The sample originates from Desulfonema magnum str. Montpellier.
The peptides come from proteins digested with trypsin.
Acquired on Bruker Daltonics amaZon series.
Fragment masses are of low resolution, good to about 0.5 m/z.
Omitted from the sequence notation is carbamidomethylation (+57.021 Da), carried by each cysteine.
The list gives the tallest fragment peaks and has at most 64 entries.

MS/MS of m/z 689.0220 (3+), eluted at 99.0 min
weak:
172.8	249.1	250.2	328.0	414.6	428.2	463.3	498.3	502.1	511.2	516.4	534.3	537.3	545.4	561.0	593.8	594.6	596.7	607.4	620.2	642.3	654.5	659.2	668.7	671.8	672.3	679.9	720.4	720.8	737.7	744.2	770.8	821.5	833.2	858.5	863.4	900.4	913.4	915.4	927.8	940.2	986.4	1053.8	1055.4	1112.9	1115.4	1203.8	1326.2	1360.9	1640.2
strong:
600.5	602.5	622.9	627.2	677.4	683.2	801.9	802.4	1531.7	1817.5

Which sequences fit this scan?
FTTLAGVMGGGASSPGFVGHSK
Assignment confidence: almost certain
Next best: none in contention

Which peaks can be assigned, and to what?
428.2 = y4, 414.6 = y8^2+, 915.4 = y9, 537.3 = y11^2+, 622.9 = y14^2+, 737.7 = y16^2+, 1531.7 = y17, 801.9 = y18^2+, 858.5 = y19^2+, 249.1 = b2, 463.3 = b4, 534.3 = b5, 821.5 = b8, 600.5 = y20-H2O^3+, 516.4 = b5-H2O, 672.3 = b7-H2O, 683.2 = precursor-H2O^3+